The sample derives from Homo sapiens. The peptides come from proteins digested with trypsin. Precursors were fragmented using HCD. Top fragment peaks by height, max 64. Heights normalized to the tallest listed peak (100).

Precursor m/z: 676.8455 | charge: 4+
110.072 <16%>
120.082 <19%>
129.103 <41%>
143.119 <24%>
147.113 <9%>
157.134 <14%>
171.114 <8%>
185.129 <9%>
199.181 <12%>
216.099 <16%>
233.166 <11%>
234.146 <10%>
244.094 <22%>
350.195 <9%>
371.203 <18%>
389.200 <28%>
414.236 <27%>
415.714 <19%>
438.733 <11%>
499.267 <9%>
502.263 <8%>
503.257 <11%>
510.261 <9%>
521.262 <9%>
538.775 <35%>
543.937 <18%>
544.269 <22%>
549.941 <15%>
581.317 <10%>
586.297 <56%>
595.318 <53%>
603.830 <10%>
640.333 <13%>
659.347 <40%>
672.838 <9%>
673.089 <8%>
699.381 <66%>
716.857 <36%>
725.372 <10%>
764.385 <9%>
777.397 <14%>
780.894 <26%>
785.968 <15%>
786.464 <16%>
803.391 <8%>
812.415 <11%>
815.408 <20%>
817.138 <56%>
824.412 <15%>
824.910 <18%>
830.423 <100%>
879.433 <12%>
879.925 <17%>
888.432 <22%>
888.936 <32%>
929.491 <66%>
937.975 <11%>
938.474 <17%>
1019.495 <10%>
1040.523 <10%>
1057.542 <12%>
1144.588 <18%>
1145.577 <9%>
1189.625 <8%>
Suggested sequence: GLKDPEHVEALQDQSQVMLSQHSK (99%)
Mods: none | Elemental formula: C114H186N34O40S | Calculated monoisotopic mass: 2703.3286 Da | Intensity explained: 80% | Backbone bonds with an ion: 20 of 23 | Protein match: Photoreceptor-specific nuclear receptor (NR2E3, Q9Y5X4) | Taxon: Homo sapiens | Neutral mass: 2703.353 Da | Residues whose order the peaks leave open: G1-L2, K3-D4, P5-E6
Fragment ions:
110.072 <16%> <immonium H>
120.082 <19%> <?>
129.103 <41%> <y1-H2O>
143.119 <24%> <a2>
147.113 <9%> <y1>
157.134 <14%> <internal-AL-CO>
171.114 <8%> <b2>
185.129 <9%> <internal-AL>
199.181 <12%> <?>
216.099 <16%> <internal-QS>
233.166 <11%> <?>
234.146 <10%> <y2>
244.094 <22%> <internal-QD>
350.195 <9%> <y6^2>
371.203 <18%> <y3>
389.200 <28%> <b7^2>
414.236 <27%> <b4>
415.714 <19%> <y7^2>
438.733 <11%> <b8^2>
499.267 <9%> <y4>
502.263 <8%> <?>
503.257 <11%> <b9^2>
510.261 <9%> <?>
521.262 <9%> <?>
538.775 <35%> <b10^2>
543.937 <18%> <?>
544.269 <22%> <?>
549.941 <15%> <b15^3>
581.317 <10%> <?>
586.297 <56%> <y5>
595.318 <53%> <b11^2>
603.830 <10%> <?>
640.333 <13%> <b6>
659.347 <40%> <b12^2>
672.838 <9%> <?>
673.089 <8%> <?>
699.381 <66%> <y6>
716.857 <36%> <b13^2>
725.372 <10%> <?>
764.385 <9%> <y20^3>
777.397 <14%> <b7>
780.894 <26%> <b14^2>
785.968 <15%> <?>
786.464 <16%> <?>
803.391 <8%> <?>
812.415 <11%> <y7-H2O>
815.408 <20%> <b15-H2O^2>
817.138 <56%> <?>
824.412 <15%> <b15^2>
824.910 <18%> <b15^2+i>
830.423 <100%> <y7>
879.433 <12%> <b16-H2O^2>
879.925 <17%> <b16-NH3^2>
888.432 <22%> <b16^2>
888.936 <32%> <b16^2+i>
929.491 <66%> <y8>
937.975 <11%> <b17^2>
938.474 <17%> <b17^2+i>
1019.495 <10%> <?>
1040.523 <10%> <y9-NH3>
1057.542 <12%> <y9>
1144.588 <18%> <y10>
1145.577 <9%> <?>
1189.625 <8%> <b11>